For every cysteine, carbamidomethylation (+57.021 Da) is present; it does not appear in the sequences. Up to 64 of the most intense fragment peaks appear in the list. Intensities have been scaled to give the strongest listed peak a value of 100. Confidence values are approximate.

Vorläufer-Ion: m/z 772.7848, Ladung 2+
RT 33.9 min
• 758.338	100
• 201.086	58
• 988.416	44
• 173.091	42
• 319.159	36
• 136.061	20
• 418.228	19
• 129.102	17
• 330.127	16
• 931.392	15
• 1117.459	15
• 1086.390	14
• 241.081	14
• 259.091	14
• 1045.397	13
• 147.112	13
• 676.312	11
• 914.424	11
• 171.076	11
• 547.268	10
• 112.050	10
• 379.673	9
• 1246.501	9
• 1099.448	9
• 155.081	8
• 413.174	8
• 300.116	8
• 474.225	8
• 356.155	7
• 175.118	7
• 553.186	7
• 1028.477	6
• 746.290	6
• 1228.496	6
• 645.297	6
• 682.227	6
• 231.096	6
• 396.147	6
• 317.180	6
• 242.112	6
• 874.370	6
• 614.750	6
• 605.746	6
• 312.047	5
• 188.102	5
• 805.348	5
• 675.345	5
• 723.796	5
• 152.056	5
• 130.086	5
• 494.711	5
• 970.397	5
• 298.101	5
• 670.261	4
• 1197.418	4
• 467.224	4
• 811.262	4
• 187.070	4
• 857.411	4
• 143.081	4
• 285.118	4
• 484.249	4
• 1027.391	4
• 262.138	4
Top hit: AEEEGGS(ph)EEEVGDK [99%]
Mods: phosphorylation on S7
Chemical formula: C57H90N15O33P
Theoretical neutral mass: 1543.5563 Da
Error: -0.8 ppm
Intensity explained: 52%
Protein match: Neurofilament medium polypeptide (Nefm, P12839)
Location: 707-720
Protein's organism: Rattus norvegicus
Peak labels: y1-H2O = 129.102 | y1-NH3 = 130.086 | y1 = 147.112 | a2 = 173.091 | internal EG = 187.070 | b2 = 201.086 | internal EE-CO = 231.096 | internal EE-H2O = 241.081 | internal EE = 259.091 | y2 = 262.138 | y3 = 319.159 | b3 = 330.127 | y4 = 418.228 | y10-H3PO4²⁺ = 494.711 | y5 = 547.268 | y6 = 676.312 | p-H3PO4²⁺ = 723.796 | y7 = 805.348 | y8-H3PO4 = 874.370 | y9-H3PO4 = 931.392 | y10-H3PO4 = 988.416 | y10 = 1086.390 | y11-H3PO4 = 1117.459 | y11-H2O = 1197.418 | y12-H3PO4 = 1246.501

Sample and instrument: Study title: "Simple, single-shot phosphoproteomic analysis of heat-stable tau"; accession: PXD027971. Species listed for the study: Macaca mulatta and Rattus norvegicus. The protease here was trypsin. Acquisition was done on Q Exactive.